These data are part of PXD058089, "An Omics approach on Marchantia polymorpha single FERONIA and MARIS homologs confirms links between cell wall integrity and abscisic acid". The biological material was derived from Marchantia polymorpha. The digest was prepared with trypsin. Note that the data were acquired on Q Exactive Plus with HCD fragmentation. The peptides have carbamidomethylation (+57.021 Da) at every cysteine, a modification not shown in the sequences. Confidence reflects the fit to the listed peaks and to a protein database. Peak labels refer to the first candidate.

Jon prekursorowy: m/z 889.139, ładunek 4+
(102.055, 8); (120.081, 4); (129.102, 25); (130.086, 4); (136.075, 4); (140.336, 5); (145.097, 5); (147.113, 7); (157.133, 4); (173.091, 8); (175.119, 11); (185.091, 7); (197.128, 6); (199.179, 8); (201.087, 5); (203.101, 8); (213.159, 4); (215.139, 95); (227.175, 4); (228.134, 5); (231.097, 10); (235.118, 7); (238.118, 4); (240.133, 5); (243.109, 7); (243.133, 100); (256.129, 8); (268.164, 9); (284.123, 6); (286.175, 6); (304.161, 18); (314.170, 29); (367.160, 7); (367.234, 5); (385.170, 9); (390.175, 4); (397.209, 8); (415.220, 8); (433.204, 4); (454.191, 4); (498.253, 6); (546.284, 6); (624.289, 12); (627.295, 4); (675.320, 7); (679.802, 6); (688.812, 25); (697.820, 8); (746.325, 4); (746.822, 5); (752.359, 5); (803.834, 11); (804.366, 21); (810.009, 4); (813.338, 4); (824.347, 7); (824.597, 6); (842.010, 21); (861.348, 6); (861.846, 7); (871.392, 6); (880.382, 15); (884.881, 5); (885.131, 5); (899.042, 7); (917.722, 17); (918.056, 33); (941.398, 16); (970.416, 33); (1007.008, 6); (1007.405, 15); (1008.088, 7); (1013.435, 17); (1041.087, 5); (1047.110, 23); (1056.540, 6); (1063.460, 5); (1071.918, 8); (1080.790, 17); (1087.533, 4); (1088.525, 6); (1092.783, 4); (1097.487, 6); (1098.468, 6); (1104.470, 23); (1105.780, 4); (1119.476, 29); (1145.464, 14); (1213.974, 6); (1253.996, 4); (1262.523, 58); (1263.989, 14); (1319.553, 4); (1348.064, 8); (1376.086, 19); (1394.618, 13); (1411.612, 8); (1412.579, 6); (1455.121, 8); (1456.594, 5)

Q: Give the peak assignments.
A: 175.119 [y1]; 304.161 [y2]; 433.204 [y3]; 546.284 [y4]; 675.320 [y5]; 804.366 [y6]; 1119.476 [y9]; 624.289 [y10^2]; 688.812 [y11^2]; 746.325 [y12^2]; 803.834 [y13^2]; 861.348 [y14^2]; 1007.405 [y16^2]; 1071.918 [y17^2]; 1145.464 [y18^2]; 1213.974 [y19^2]; 1262.523 [y20^2]; 842.010 [y20^3]; 1376.086 [y23^2]; 917.722 [y23^3]; 1411.612 [y24^2]; 941.398 [y24^3]; 1455.121 [y25^2]; 970.416 [y25^3]; 1013.435 [y26^3]; 1047.110 [y27^3]; 1080.790 [y28^3]; 1104.470 [y29^3]; 243.133 [b2]; 314.170 [b3]; 415.220 [b4]; 679.802 [y11-18^2]; 1253.996 [y20-17^2]; 397.209 [b4-18]; 498.253 [b5-18]; 627.295 [b6-18]; 215.139 [a2]; 286.175 [a3]; 884.881 [precursor-17^4]; 145.097 [internal-AT-28]; 173.091 [internal-AT]; 185.091 [internal-TT-18]; 201.087 [internal-EA]; 203.101 [internal-TT]; 228.134 [internal-GGL]; 231.097 [internal-TE]; 235.118 [internal-PH]; 268.164 [internal-GLP]; 102.055 [imm(E)]; 120.081 [imm(F)]; 136.075 [imm(Y)]; 746.822 [y12^2 M+1]; 861.846 [y14^2 M+1]; 885.131 [precursor-17^4 M+1]; 918.056 [y23^3 M+1]

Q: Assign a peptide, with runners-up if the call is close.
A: LEATTESAGGLPHFEYEDDDEKAEDEELEER
Reliability: 0.99

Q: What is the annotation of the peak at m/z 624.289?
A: m/z 624.289: y10^2, the last 10 residues (KAEDEELEER), charge 2+.

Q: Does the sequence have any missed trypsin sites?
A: The chain stayed uncut after K22, which makes 1.